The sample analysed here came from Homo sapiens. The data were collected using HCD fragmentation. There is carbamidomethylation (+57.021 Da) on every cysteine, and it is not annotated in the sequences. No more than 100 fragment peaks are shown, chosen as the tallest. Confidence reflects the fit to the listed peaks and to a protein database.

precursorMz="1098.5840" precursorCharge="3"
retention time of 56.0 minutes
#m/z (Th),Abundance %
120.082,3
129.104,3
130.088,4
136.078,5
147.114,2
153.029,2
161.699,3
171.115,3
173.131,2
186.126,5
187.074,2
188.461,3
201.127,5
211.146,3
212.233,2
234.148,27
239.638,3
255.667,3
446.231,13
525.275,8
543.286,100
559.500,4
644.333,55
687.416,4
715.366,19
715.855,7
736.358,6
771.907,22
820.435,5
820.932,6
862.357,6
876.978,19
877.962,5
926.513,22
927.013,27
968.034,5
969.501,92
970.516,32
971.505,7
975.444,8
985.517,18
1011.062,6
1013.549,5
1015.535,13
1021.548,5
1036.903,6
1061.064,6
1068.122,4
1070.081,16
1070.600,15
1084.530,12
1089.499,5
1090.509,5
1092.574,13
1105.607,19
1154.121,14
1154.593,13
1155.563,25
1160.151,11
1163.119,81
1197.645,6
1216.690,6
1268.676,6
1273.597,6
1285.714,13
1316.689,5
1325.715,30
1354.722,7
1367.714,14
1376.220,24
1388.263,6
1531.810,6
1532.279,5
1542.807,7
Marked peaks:
y1	147.11
y2	234.15
y4	446.23
y5	543.29
y6	644.33
y9	969.50
y10	1084.53
y11	1155.56
b2	186.13
b12^2	715.37
b13	1542.81
b13^2	771.91
b14^2	820.44
b15^2	876.98
b16^2	926.51
b18^2	1013.55
b19^2	1070.08
b20^2	1105.61
b21^2	1163.12
b24^2	1325.72
b25^2	1376.22
y1-17	130.09
y5-18	525.28
b21-18^2	1154.12
b21-17^2	1154.59
b24-18^2	1316.69
b25-17^2	1367.71
p-18^3	1092.57
immonium F	120.08
immonium Y	136.08
b14^2 13C	820.93
b16^2 13C	927.01
Best candidate: GKKAYDYFQ[+0.9840]AKKIPIVSSLADPLDTPPDSK (0.90)
Modified residues: deamidation on Q9; Elemental formula: C151H237N35O47; Precursor mass error: +2.1 ppm; Explained intensity: 72%